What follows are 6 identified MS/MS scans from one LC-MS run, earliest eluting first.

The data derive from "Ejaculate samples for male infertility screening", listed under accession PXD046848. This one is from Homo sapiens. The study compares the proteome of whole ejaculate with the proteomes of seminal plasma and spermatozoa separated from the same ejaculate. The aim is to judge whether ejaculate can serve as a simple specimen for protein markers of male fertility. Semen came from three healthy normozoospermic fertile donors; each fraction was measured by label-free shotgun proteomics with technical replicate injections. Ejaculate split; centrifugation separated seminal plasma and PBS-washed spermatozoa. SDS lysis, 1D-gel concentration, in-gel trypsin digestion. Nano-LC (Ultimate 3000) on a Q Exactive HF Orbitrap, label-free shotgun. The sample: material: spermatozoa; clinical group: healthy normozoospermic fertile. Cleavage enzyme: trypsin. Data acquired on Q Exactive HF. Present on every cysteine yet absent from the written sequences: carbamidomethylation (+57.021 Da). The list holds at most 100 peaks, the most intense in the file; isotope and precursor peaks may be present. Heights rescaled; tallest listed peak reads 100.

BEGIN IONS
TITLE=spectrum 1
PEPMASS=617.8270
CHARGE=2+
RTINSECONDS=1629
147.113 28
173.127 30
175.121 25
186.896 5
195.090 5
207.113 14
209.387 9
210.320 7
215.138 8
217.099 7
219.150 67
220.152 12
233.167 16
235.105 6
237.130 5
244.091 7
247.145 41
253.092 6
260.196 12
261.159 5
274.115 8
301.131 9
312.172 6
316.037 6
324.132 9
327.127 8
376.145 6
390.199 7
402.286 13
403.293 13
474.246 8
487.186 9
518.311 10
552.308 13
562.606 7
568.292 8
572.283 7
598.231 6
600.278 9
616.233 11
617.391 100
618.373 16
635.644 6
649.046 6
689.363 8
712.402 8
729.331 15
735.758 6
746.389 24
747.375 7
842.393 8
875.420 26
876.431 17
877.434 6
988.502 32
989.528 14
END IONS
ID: VFIEGHYELK
Chance of being right: 0.99
Mods: none
Elemental formula: C59H87N13O16
Precursor mass error: +0.1 ppm
Bonds covered: 8 of 9
Explained peaks: 147.11 -> y_1+, 260.20 -> y_2+, 552.31 -> y_4+, 689.36 -> y_5+, 746.39 -> y_6+, 875.42 -> y_7+, 988.50 -> y_8+, 568.29 -> y_9++, 247.15 -> b_2+, 219.15 -> a_2+, 233.17 -> internal FI-CO, 261.16 -> internal FI, 301.13 -> internal HY, 324.13 -> internal EGH, 220.15 -> a_2+ isotope, 876.43 -> y_7+ isotope, 877.43 -> y_7+ 2nd isotope

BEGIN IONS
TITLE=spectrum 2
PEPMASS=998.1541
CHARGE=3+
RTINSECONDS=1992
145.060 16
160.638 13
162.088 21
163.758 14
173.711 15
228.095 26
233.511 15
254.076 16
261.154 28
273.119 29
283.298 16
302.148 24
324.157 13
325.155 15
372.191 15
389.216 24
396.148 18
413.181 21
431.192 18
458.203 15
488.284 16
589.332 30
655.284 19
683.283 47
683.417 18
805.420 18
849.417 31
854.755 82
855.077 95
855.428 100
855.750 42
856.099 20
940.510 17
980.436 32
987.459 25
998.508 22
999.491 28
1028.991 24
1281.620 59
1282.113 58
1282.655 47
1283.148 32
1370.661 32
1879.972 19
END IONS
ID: GTSGQPPEGCAAPTVIVSNHNLTDTVQNK
Chance of being right: 0.90
Mods: only the fixed ones
Elemental formula: C124H202N38O46S
Precursor mass error: +1.6 ppm
Bonds covered: 8 of 28
Explained peaks: 261.15 -> y_2+, 389.22 -> y_3+, 488.28 -> y_4+, 589.33 -> y_5+, 805.42 -> y_7+, 1370.66 -> y_12+, 1879.97 -> y_17+, 940.51 -> y_17++, 1281.62 -> y_24++, 431.19 -> b_5+, 372.19 -> y_3-NH3+, 228.10 -> b_3-H2O+, 413.18 -> b_5-H2O+, 1028.99 -> b_21-H2O++, 273.12 -> internal SGQ, 324.16 -> internal PPE, 1282.11 -> y_24++ isotope

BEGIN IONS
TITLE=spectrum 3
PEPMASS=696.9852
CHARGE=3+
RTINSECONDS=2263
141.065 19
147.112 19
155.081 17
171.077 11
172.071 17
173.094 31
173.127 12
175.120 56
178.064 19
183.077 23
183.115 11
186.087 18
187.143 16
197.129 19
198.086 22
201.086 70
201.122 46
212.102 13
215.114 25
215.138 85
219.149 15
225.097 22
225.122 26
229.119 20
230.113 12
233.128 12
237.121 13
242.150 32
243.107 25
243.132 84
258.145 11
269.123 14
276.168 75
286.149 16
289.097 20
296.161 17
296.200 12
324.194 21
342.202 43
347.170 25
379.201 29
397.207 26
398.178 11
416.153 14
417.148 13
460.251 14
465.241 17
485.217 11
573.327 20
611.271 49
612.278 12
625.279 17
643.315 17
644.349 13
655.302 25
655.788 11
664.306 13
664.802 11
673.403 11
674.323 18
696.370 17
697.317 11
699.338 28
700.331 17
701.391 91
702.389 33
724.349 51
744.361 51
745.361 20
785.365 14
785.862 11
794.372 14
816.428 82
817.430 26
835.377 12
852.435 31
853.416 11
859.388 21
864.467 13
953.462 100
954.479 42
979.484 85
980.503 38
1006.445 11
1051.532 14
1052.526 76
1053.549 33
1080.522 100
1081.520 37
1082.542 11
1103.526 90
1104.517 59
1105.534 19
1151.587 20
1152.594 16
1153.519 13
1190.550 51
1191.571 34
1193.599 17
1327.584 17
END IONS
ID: AGGGASTPYHSPFDTGYTFR
Chance of being right: 0.99
Mods: none
Elemental formula: C94H129N25O30
Precursor mass error: +0.0 ppm
Bonds covered: 11 of 19
Explained peaks: 175.12 -> y_1+, 643.32 -> y_5+, 744.36 -> y_6+, 859.39 -> y_7+, 1006.45 -> y_8+, 1103.53 -> y_9+, 1190.55 -> y_10+, 1327.58 -> y_11+, 664.31 -> y_11++, 794.37 -> y_13++, 186.09 -> b_3+, 243.11 -> b_4+, 655.30 -> y_11-H2O++, 655.79 -> y_11-NH3++, 785.37 -> y_13-H2O++, 225.10 -> b_4-H2O+, 215.11 -> a_4+, 664.80 -> y_11++ isotope, 745.36 -> y_6+ isotope, 785.86 -> y_13-H2O++ isotope
Probably co-isolated: ELVVTQLGYDTR (2+), giving 243.13 -> b_2+, 276.17 -> y_2+, 342.20 -> b_3+, 611.27 -> y_5+, 953.46 -> y_8+, 1052.53 -> y_9+

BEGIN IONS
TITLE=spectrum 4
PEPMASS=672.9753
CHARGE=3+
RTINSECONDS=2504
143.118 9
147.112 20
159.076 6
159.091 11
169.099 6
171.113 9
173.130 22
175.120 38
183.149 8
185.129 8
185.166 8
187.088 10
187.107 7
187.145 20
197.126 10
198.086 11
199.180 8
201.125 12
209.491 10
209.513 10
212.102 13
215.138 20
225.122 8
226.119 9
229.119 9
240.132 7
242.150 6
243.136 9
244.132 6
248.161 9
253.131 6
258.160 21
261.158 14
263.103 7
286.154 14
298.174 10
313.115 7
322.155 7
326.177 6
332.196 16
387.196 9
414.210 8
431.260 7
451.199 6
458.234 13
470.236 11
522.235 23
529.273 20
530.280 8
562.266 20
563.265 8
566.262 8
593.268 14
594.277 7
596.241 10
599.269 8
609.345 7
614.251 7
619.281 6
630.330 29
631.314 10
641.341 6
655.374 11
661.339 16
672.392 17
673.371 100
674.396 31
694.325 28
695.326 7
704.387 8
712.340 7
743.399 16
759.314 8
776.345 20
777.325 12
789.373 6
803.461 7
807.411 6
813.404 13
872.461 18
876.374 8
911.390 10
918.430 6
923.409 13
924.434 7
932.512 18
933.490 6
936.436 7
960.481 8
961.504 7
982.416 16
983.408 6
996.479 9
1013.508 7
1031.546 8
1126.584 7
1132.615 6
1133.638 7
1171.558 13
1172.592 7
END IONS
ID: IASEM(+15.99)AYEAVELTAAEM(+15.99)R
Chance of being right: 0.90
Mods: oxidation on M5 and oxidation on M17
Elemental formula: C84H137N21O32S2
Precursor mass error: -6.9 ppm
Bonds covered: 12 of 17
Explained peaks: 175.12 -> y_1+, 322.16 -> y_2+, 451.20 -> y_3+, 522.24 -> y_4+, 593.27 -> y_5+, 694.33 -> y_6+, 807.41 -> y_7+, 936.44 -> y_8+, 185.13 -> b_2+, 619.28 -> b_6+, 911.39 -> b_8+, 982.42 -> b_9+, 458.23 -> y_4-CH4SO+, 529.27 -> y_5-CH4SO+, 918.43 -> y_8-H2O+, 530.28 -> y_5-CH4SO+ isotope, 695.33 -> y_6+ isotope

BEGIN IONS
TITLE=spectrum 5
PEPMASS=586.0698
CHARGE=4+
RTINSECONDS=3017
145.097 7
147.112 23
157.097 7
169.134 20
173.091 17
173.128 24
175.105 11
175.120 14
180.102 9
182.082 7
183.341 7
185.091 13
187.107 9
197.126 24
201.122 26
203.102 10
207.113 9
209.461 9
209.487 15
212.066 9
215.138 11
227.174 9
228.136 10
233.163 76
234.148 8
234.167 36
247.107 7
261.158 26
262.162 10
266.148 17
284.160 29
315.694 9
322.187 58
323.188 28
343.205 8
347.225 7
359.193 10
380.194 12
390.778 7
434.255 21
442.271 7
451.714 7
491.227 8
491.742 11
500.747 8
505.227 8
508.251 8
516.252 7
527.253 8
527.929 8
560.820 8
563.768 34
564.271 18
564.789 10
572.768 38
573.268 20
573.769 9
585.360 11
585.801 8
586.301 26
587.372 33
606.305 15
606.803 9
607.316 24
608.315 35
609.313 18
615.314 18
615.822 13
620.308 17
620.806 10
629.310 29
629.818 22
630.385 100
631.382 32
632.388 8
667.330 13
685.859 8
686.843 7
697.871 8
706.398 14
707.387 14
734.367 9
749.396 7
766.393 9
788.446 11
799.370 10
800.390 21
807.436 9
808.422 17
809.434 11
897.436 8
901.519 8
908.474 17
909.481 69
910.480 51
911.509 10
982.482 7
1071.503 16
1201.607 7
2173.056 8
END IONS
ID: ELHEVGLHDNLLNNIPVSISK
Chance of being right: 0.99
Mods: none
Elemental formula: C103H169N29O33
Precursor mass error: +2.7 ppm
Bonds covered: 10 of 20
Explained peaks: 147.11 -> y_1+, 234.15 -> y_2+, 347.23 -> y_3+, 434.26 -> y_4+, 630.39 -> y_6+, 315.69 -> y_6++, 380.19 -> b_3+, 608.32 -> b_5+, 572.77 -> b_10++, 629.31 -> b_11++, 685.86 -> b_12++, 491.23 -> b_4-H2O+, 563.77 -> b_10-H2O++, 620.31 -> b_11-H2O++, 734.37 -> b_13-NH3++, 215.14 -> a_2+, 266.15 -> internal PVS-H2O, 284.16 -> internal PVS, 564.27 -> b_10-H2O++ isotope, 573.27 -> b_10++ isotope, 573.77 -> b_10++ 2nd isotope, 609.31 -> b_5+ isotope, 620.81 -> b_11-H2O++ isotope

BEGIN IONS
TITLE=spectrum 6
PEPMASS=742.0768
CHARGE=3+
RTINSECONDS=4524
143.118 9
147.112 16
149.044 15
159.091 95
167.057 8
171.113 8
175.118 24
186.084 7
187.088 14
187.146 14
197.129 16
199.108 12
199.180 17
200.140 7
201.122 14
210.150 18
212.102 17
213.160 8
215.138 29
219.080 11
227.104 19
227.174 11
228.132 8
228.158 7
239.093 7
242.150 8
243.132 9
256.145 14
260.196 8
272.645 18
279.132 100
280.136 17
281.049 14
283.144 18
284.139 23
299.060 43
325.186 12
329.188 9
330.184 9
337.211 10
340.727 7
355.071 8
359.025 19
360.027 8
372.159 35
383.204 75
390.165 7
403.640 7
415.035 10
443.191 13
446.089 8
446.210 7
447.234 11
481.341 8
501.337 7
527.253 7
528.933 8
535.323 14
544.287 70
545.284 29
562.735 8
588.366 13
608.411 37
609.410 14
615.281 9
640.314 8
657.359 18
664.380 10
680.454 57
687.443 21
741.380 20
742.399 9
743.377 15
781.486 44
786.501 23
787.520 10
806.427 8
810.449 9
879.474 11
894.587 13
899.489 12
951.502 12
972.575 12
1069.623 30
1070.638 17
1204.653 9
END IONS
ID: IIGGTEAQAGAWPWVVSLQIK
Chance of being right: 0.90
Mods: none
Elemental formula: C104H162N26O28
Precursor mass error: +1.5 ppm
Bonds covered: 9 of 20
Explained peaks: 147.11 -> y_1+, 260.20 -> y_2+, 501.34 -> y_4+, 588.37 -> y_5+, 687.44 -> y_6+, 786.50 -> y_7+, 972.58 -> y_8+, 1069.62 -> y_9+, 535.32 -> y_9++, 227.17 -> b_2+, 951.50 -> b_11-H2O+, 199.18 -> a_2+, 159.09 -> W immonium